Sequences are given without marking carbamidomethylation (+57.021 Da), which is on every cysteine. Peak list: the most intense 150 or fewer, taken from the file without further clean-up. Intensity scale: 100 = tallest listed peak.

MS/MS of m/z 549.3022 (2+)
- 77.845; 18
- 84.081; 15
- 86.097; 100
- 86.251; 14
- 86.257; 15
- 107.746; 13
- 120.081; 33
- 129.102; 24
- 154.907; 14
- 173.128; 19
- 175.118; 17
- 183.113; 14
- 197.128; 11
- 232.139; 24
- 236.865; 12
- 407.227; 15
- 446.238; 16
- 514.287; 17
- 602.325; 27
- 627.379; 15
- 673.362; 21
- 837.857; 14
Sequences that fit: {"(pyro)-QILSAGVVDGR": "high, 99%"}
PTMs: cyclisation to pyroglutamate on the N-terminus
Formula: C47H80N14O16
Calculated monoisotopic mass: 1096.5877 Da
Precursor mass error: +2.0 ppm
Explained intensity: 49%
Bonds covered: 5 of 10
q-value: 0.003
Protein's organism: Aspergillus brasiliensis
Neutral mass: 1096.590 Da
Residues whose order the peaks leave open: Q1-S4, G6-V7, V8-D9
Ion assignments: 175.118 y1 +R | 232.139 y2 +G | 446.238 y4 +VD | 602.325 y6 +GV | 673.362 y7 +A | 407.227 b4-H2O | 197.128 a2 | 86.097 imm. L/I

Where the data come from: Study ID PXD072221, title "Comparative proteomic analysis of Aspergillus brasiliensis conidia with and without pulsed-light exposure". This one is from Aspergillus brasiliensis CBS 101740. Experimental condition: strain: CBS 101740; material: conidia; treatment: pulsed light; dose: 1.24 J/cm2. The proteins were cleaved with trypsin. Acquired on Q Exactive HF.